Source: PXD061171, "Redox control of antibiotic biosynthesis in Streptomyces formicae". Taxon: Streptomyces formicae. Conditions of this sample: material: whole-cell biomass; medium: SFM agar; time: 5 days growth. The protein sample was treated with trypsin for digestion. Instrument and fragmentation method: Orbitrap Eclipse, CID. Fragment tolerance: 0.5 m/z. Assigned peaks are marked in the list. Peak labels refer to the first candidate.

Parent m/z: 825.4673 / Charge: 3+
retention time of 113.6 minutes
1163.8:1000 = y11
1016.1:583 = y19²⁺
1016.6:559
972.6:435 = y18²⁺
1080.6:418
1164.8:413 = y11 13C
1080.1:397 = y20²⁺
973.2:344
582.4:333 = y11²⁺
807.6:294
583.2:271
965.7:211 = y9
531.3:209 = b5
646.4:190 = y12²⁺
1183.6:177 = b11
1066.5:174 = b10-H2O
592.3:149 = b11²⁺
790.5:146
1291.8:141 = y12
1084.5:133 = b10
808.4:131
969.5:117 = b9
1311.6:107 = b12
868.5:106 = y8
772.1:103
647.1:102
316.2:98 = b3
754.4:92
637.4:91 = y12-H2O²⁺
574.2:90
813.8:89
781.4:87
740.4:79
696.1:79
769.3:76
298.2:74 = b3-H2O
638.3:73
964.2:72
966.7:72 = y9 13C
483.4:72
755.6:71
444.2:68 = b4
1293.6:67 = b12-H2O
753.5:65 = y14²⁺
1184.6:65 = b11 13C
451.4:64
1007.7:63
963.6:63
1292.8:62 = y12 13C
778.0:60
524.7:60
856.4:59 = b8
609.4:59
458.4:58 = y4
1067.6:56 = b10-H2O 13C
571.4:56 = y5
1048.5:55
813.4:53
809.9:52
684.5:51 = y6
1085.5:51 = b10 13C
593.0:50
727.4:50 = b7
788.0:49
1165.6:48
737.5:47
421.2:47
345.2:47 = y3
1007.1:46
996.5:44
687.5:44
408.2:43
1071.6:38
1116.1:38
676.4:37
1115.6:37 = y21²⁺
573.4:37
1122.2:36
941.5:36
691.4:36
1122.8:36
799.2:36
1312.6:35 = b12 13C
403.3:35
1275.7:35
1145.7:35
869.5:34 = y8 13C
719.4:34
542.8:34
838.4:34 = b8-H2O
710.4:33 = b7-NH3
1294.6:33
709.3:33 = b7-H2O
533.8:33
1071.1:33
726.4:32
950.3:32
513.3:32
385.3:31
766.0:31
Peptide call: [+42.0106]-TTAQSPVELDVQPTPLALLLLGR
Confidence in the match: confident
Modified residues: acetylation on the N-terminus
Theoretical neutral mass: 2473.3792 Da
Intensity explained: 55%
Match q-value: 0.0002
Species: Streptomyces formicae